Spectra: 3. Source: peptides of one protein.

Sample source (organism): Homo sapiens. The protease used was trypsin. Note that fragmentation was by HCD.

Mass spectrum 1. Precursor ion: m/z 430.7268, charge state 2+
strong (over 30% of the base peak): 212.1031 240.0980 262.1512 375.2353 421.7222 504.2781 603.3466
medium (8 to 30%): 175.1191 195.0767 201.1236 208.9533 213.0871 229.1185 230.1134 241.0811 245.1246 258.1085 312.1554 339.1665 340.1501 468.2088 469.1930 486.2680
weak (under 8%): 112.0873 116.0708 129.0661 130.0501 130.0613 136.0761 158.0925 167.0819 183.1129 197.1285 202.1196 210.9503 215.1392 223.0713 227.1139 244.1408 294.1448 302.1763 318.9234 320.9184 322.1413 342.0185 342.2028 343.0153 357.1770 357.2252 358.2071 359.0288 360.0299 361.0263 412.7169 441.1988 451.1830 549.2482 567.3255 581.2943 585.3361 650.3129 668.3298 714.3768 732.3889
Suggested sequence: QEVEISR, probability 99%
Annotation: immonium R-NH3 at 112.0873 | y1-NH3 at 158.0925 | y1 at 175.1191 | internal IS-H2O at 183.1129 | internal IS at 201.1236 | internal EV at 229.1185 | a2 at 230.1134 | b2-H2O at 240.0980 | b2-NH3 at 241.0811 | y2-H2O at 244.1408 | y2-NH3 at 245.1246 | b2 at 258.1085 | y2 at 262.1512 | y5²⁺ at 302.1763 | b3-H2O at 339.1665 | b3-NH3 at 340.1501 | internal VEI at 342.2028 | b3 at 357.1770 | y3-H2O at 357.2252 | y3-NH3 at 358.2071 | y3 at 375.2353 | p-H2O²⁺ at 421.7222 | b4-H2O at 468.2088 | b4-NH3 at 469.1930 | y4-H2O at 486.2680 | y4 at 504.2781 | b5-H2O at 581.2943 | y5-H2O at 585.3361 | y5 at 603.3466 | b6-H2O at 668.3298 | y6-H2O at 714.3768 | y6 at 732.3889

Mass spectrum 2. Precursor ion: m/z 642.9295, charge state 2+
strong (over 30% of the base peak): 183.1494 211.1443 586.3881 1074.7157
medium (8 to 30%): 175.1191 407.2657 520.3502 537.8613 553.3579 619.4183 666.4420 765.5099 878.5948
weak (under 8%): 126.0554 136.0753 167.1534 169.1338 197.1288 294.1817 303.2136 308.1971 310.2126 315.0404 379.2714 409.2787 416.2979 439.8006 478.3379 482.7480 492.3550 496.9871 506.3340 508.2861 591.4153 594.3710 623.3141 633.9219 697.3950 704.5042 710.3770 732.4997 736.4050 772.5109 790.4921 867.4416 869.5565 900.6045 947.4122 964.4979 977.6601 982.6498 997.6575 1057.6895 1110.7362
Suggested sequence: LPPVLVLHLKR, probability 99%
Annotation: internal PV-CO at 169.1338 | y1 at 175.1191 | a2 at 183.1494 | internal PV at 197.1288 | b2 at 211.1443 | internal PPV at 294.1817 | y2 at 303.2136 | b3 at 308.1971 | internal PVL at 310.2126 | a4 at 379.2714 | b4 at 407.2657 | internal PVLV at 409.2787 | y3 at 416.2979 | y7²⁺ at 439.8006 | a5 at 492.3550 | internal PPVLV at 506.3340 | b5 at 520.3502 | y9²⁺ at 537.8613 | y4 at 553.3579 | y10²⁺ at 586.3881 | b6 at 619.4183 | p-H2O²⁺ at 633.9219 | y5 at 666.4420 | a7 at 704.5042 | b7 at 732.4997 | y6 at 765.5099 | b8 at 869.5565 | y7 at 878.5948 | y8 at 977.6601 | b9 at 982.6498 | y9-NH3 at 1057.6895 | y9 at 1074.7157 | b10 at 1110.7362

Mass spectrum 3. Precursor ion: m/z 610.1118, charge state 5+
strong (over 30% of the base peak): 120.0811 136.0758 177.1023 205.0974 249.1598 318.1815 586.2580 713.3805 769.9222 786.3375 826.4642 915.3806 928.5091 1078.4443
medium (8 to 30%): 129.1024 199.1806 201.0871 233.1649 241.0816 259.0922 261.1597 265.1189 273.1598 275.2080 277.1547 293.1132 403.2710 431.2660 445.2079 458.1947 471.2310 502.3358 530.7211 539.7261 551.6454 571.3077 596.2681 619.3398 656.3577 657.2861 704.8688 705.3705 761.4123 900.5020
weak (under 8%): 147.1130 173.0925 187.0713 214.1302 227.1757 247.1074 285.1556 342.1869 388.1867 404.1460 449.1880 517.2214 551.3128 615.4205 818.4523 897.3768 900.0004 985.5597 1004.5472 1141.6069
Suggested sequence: GRQEDAEEYLGFILNGLHEEMLNLKK, probability 99%
Annotation: immonium F at 120.0811 | y1-H2O at 129.1024 | immonium Y at 136.0758 | y1 at 147.1130 | internal AE-CO at 173.0925 | internal GF-CO at 177.1023 | internal DA at 187.0713 | internal IL-CO at 199.1806 | internal AE at 201.0871 | internal GF at 205.0974 | b2 at 214.1302 | internal IL at 227.1757 | internal FI-CO at 233.1649 | internal EE-H2O at 241.0816 | internal YL-CO at 249.1598 | internal EE at 259.0922 | internal FI at 261.1597 | internal EY-CO at 265.1189 | y2 at 275.2080 | internal YL at 277.1547 | internal LNG at 285.1556 | internal EY at 293.1132 | internal LGF at 318.1815 | b3 at 342.1869 | internal LGFI at 431.2660 | b8-H2O²⁺ at 449.1880 | b8²⁺ at 458.1947 | b4 at 471.2310 | y4 at 502.3358 | b9-H2O²⁺ at 530.7211 | b9²⁺ at 539.7261 | y14³⁺ at 551.3128 | y14³⁺ M+1 at 551.6454 | y9²⁺ at 571.3077 | b5 at 586.2580 | b10²⁺ at 596.2681 | y5 at 615.4205 | y16³⁺ at 619.3398 | y11²⁺ at 656.3577 | y12-NH3²⁺ at 704.8688 | y12-NH3²⁺ M+1 at 705.3705 | y12²⁺ at 713.3805 | y13-NH3²⁺ at 761.4123 | y13²⁺ at 769.9222 | b7 at 786.3375 | y14²⁺ at 826.4642 | b8-H2O at 897.3768 | y15²⁺ at 900.0004 | y15²⁺ M+1 at 900.5020 | b8 at 915.3806 | y16²⁺ at 928.5091 | y8 at 1004.5472 | b9 at 1078.4443 | y9 at 1141.6069

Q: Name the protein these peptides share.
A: Ubiquitin carboxyl-terminal hydrolase 10 (USP10, Q14694).

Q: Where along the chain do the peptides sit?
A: GRQEDAEEYLGFILNGLHEEMLNLKK (519-544), QEVEISR (665-671), LPPVLVLHLKR (678-688).

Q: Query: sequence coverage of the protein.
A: 44 of its 798 residues (6%).